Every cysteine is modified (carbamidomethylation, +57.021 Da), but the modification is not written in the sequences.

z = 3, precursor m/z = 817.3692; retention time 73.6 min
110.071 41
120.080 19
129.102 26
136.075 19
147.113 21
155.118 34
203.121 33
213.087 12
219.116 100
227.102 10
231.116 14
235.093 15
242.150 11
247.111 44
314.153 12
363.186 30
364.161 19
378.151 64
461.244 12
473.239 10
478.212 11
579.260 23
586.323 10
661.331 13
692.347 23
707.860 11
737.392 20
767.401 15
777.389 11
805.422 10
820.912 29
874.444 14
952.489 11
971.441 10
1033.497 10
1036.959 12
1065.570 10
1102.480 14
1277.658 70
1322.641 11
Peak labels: 110.071 (imm(H)); 120.080 (imm(F)); 129.102 (y1-H2O); 147.113 (y1); 203.121 (int(VM-CO)); 213.087 (int(DP)); 219.116 (a2); 227.102 (int(PE)); 231.116 (int(VM)); 247.111 (b2); 314.153 (b3-CH4SO); 363.186 (y3); 364.161 (int(PEH)); 378.151 (b3); 473.239 (int(PDLF)); 478.212 (y4); 579.260 (y5); 586.323 (int(PDLFL)); 692.347 (y6); 707.860 (y12++); 805.422 (y7); 820.912 (y14++); 952.489 (y8); 971.441 (y17++); 1036.959 (y18++); 1065.570 (y9); 1102.480 (y19++); 1277.658 (y11)
Potential peptides:
  M[Oxidation]VMMADDPEHPDLFLLTDSEK, probability 85%
  MVM[Oxidation]MADDPEHPDLFLLTDSEK, probability 10%
PTMs: oxidation on M1
Chemical formula: C105H164N24O37S3
Calculated monoisotopic mass: 2449.0851 Da
Precursor mass error: +0.3 ppm
Bond coverage: 14 of 20
From protein: Ras-specific guanine nucleotide-releasing factor RalGPS2 (RALGPS2, Q86X27)
Neutral mass: 2449.086 Da
Order not fixed by the main ion series: M1-V2, A5-D7, P8-E9, P11-D12, S19-E20

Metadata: Species sampled: Homo sapiens. Experimental condition: clinical group: histologically normal; time: adult; material: B cells; extract: basic reversed-phase peptide fractionation; method: basic reversed-phase fractionation, LTQ Orbitrap Elite; fraction: 11. Fragmentation type: HCD.